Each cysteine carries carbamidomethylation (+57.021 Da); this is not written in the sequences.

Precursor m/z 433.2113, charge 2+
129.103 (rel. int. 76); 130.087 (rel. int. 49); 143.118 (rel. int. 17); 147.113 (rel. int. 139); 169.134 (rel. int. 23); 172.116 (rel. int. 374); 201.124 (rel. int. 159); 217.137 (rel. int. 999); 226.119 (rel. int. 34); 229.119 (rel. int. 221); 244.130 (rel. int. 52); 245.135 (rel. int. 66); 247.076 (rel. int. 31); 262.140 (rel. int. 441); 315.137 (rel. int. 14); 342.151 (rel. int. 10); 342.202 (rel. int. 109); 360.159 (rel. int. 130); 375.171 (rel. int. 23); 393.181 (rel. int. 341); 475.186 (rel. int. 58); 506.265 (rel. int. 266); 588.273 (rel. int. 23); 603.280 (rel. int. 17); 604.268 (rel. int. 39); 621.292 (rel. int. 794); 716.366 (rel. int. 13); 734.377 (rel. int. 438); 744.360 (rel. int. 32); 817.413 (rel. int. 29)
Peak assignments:
147.113	y(1)
262.140	y(2)
393.181	y(3)
506.265	y(4)
621.292	y(5)
734.377	y(6)
245.135	b(2)
360.159	b(3)
129.103	y(1)-H2O
130.087	y(1)-NH3
244.130	y(2)-H2O
375.171	y(3)-H2O
603.280	y(5)-H2O
604.268	y(5)-NH3
716.366	y(6)-H2O
342.151	b(3)-H2O
217.137	a(2)
201.124	ID-CO internal
229.119	ID internal
247.076	MD internal
342.202	IDL internal
475.186	DLMD internal
Suggested sequence: MIDLMDK [near certain]
Modifications: none
Molecular formula: C36H64N8O12S2
Matched intensity: 89%
Backbone bonds with an ion: 6 of 6
Order not shown by the fragments: none

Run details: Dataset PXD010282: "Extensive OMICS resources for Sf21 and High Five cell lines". Species in the dataset: Spodoptera frugiperda and Trichoplusia ni. Conditions of this sample: strain: High Five; material: cells; extract: tryptic peptides, high pH reversed-phase prefractionated; method: MaxQuant Andromeda peak list, HCD FTMS. The enzyme used for digestion was trypsin. The software merged each recognised isotope cluster into one peak at charge 1.